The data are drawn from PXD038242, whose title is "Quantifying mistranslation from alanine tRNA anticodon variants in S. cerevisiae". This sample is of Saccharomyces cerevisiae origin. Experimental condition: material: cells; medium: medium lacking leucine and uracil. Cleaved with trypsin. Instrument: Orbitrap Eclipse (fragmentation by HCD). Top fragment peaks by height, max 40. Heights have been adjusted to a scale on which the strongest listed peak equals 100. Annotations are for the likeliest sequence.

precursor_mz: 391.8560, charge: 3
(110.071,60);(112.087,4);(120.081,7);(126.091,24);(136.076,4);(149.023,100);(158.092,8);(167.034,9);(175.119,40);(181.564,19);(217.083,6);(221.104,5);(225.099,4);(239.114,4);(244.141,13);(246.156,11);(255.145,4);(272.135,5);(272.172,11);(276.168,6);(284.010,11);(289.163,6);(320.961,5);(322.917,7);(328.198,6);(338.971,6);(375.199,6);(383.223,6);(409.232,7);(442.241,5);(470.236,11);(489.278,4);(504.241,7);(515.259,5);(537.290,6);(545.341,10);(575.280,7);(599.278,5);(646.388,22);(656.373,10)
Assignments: 175.119: y1 +R | 246.156: y2 +A | 375.199: y3 +E | 504.241: y4 +E | 575.280: y5 +A | 244.141: b2 +RS | 470.236: b4 +PE | 599.278: b5 +E | 158.092: y1-NH3 | 442.241: a4 | 112.087: imm(R-NH3)
Likeliest peptide: RSPEEAEEAR
Conf.: confident, 99%
PTMs: none
Elemental formula: C46H76N16O20
Calculated mass: 1172.5422 Da
Error: +3.4 ppm
Intensity explained: 24%
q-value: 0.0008
Organism: Saccharomyces cerevisiae
Measured neutral mass: 1172.546 Da